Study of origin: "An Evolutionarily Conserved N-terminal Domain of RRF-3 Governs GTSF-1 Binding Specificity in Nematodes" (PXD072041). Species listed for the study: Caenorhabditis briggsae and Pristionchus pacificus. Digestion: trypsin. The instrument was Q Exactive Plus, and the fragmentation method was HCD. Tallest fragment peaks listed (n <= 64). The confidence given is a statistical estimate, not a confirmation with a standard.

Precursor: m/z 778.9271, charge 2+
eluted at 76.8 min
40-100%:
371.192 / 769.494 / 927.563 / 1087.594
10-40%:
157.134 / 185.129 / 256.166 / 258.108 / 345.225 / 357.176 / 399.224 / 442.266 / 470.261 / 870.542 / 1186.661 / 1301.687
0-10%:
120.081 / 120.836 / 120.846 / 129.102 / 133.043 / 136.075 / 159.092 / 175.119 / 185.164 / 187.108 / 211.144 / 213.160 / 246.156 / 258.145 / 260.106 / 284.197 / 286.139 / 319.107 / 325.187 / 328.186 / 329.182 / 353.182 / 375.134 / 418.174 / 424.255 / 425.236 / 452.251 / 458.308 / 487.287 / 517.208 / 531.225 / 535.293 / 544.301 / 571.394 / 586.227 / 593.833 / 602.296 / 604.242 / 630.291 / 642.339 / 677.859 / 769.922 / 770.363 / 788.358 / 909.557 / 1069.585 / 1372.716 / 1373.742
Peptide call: LAADVC(cam)GTPTIIVAR
Posterior probability: 0.99
Modifications: carbamidomethylation on C6
Formula: C67H117N19O21S
Calculated monoisotopic mass: 1555.8392 Da
Precursor error: +0.3 ppm
Explained intensity: 88%
Backbone bonds with an ion: 12 of 14
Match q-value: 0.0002
From protein: Malate synthase (WBGene00094831, A0A8R1YA72)
Residues: 214-228
Taxon: Pristionchus pacificus
Annotated peaks:
| m/z | ion |
|---|---|
| 175.119 | y1 |
| 246.156 | y2 |
| 345.225 | y3 |
| 458.308 | y4 |
| 571.394 | y5 |
| 769.494 | y7 |
| 870.542 | y8 |
| 927.563 | y9 |
| 1087.594 | y10 |
| 544.301 | y10^2+ |
| 1186.661 | y11 |
| 593.833 | y11^2+ |
| 1301.687 | y12 |
| 1372.716 | y13 |
| 185.129 | b2 |
| 256.166 | b3 |
| 371.192 | b4 |
| 470.261 | b5 |
| 630.291 | b6 |
| 788.358 | b8 |
| 909.557 | y9-18 |
| 1069.585 | y10-18 |
| 535.293 | y10-18^2+ |
| 642.339 | y12-18^2+ |
| 677.859 | y13-18^2+ |
| 353.182 | b4-18 |
| 452.251 | b5-18 |
| 157.134 | a2 |
| 442.266 | a5 |
| 602.296 | a6 |
| 769.922 | parent-18^2+ |
| 185.164 | internal IV-28 |
| 213.160 | internal IV |
| 258.108 | internal AAD |
| 260.106 | internal VC(cam) |
| 284.197 | internal IVA |
| 286.139 | internal ADV |
| 319.107 | internal C(cam)GT |
| 357.176 | internal AADV |
| 375.134 | internal DVC(cam) |
| 418.174 | internal VC(cam)GT |
| 133.043 | imm(C(cam)) |